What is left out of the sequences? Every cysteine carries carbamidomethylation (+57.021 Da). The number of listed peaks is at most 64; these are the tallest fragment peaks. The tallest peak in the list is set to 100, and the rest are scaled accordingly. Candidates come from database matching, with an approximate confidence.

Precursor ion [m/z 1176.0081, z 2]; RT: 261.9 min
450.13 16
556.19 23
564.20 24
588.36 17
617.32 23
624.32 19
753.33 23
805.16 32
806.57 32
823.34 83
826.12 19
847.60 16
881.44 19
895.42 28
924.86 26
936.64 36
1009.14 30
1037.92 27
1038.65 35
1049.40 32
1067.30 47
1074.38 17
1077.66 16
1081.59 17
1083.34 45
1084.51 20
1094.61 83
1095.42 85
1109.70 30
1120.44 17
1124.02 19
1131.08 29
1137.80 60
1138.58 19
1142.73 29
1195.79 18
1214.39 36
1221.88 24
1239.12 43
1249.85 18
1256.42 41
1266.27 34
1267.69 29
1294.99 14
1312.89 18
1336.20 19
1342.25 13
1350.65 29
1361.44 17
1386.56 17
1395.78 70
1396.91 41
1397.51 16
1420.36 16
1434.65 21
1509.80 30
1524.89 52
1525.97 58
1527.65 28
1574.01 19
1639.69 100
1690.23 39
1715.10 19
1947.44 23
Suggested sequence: NAFACFDEEATGTIQEDYLR via the M+1 peak
Estimated confidence: possible
Measured neutral mass: 2350.002 Da (M+1 peak)
Ion assignments: 564.20 is b5, 823.34 is y6, 826.12 is b7, 936.64 is y7, 1067.30 is b9-NH3, 1077.66 is y9-NH3, 1083.34 is y18++, 1094.61 is y9, 1109.70 is y19-H2O++, 1195.79 is y10, 1256.42 is b11, 1386.56 is a13, 1395.78 is y12, 1396.91 is y12 isotope, 1397.51 is b13-NH3, 1524.89 is y13, 1525.97 is y13 isotope, 1527.65 is b14, 1639.69 is y14

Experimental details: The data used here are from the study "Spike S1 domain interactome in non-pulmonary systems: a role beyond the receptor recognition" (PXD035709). Sample from Homo sapiens. The sample was digested using trypsin. MS/MS on LTQ, fragmentation by CID. Expect fragment mass errors of up to 0.5 m/z.